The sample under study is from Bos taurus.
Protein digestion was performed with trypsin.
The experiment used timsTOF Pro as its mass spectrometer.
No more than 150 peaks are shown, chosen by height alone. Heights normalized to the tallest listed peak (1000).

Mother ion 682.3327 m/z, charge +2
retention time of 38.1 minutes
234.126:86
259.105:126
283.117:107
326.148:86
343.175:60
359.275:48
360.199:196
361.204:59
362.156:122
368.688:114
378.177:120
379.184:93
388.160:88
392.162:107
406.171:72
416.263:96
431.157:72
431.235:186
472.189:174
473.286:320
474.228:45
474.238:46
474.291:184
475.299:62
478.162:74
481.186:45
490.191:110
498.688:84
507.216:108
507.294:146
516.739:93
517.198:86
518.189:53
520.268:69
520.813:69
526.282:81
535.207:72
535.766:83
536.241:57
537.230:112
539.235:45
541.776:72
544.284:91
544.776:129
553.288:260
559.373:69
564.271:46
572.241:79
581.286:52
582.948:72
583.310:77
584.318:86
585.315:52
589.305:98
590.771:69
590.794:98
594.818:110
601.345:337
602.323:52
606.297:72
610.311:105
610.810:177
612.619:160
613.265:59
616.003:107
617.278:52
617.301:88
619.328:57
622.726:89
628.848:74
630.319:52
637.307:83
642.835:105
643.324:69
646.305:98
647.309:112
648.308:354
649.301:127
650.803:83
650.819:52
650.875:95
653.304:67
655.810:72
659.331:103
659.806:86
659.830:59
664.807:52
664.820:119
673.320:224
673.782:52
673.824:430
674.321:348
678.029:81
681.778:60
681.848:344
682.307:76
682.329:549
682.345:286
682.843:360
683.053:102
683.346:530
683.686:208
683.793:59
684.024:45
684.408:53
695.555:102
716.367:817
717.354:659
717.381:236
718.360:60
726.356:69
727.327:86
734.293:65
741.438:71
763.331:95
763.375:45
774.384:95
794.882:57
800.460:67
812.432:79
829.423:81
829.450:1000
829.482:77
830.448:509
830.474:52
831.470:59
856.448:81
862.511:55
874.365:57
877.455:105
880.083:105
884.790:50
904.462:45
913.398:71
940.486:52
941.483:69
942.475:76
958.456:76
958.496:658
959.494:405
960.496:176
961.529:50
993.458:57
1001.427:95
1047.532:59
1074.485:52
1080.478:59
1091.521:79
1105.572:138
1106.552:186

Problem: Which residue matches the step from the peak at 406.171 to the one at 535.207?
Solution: The gap is 129.036, which matches glutamine (Q) with deamidation, residue mass 129.043.

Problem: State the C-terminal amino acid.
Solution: R, that is, arginine.

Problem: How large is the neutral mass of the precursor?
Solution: 1362.651 Da, which is the difference m/z − 1.00728 multiplied by 2.

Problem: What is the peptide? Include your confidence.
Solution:
1) GSNFQ[Deamidated]LDQLQGR | confident

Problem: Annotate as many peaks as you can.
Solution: b3+ at 259.105 | y3-NH3+ at 343.175 | y3+ at 360.199 | y3+ isotope at 361.204 | a4+ at 378.177 | b4-H2O+ at 388.160 | b4+ at 406.171 | y4+ at 473.286 | y4+ isotope at 474.291 | y4+ 2nd isotope at 475.299 | b5-H2O+ at 517.198 | b5-NH3+ at 518.189 | b5+ at 535.207 | y9-H2O++ at 544.284 | y9-NH3++ at 544.776 | y9++ at 553.288 | y5-NH3+ at 584.318 | y5+ at 601.345 | y10++ at 610.311 | b6+ at 648.308 | precursor-H2O++ at 673.320 | precursor-NH3++ at 673.824 | precursor-NH3++ isotope at 674.321 | y6+ at 716.367 | b7+ at 763.331 | y7-NH3+ at 812.432 | y7+ at 829.450 | y7+ isotope at 830.448 | b8-NH3+ at 874.365 | y8-H2O+ at 940.486 | y8-NH3+ at 941.483 | y8+ at 958.496 | y8+ isotope at 959.494 | y8+ 2nd isotope at 960.496 | y9+ at 1105.572